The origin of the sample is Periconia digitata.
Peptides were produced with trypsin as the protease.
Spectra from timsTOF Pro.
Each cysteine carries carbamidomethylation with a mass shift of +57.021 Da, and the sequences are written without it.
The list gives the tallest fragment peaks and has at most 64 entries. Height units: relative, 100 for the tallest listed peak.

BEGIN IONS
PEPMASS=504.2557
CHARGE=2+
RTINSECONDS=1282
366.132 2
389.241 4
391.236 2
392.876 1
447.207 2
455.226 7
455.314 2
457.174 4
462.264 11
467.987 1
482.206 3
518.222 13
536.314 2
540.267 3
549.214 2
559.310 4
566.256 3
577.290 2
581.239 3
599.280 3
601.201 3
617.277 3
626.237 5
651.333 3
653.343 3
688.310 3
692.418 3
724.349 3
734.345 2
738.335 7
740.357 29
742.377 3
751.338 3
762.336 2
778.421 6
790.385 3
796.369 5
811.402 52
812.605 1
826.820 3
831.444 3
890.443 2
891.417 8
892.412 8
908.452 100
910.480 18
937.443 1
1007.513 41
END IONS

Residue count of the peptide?
9 amino acid residues.

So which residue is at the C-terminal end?
That is lysine (K).

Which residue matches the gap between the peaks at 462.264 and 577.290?
gap=115.026; residue=aspartate (D); residue mass=115.027

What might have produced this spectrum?
1. VPAYDAPFK, 99%

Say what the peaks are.
391.236 (y(3)), 462.264 (y(4)), 518.222 (internal PAYDA), 577.290 (y(5)), 599.280 (b(6)-H2O), 740.357 (y(6)), 811.402 (y(7)), 890.443 (y(8)-H2O), 891.417 (y(8)-NH3), 908.452 (y(8)), 1007.513 (parent)

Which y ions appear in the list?
y3, y4, y5, y6, y7 and y8.

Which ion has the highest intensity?
m/z 908.452 represents y(8), namely the last 8 residues (PAYDAPFK), charge 1+.

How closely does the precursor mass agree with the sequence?
Compared with the calculated m/z (504.2635), the error amounts to -15.4 ppm.

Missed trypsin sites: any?
None present.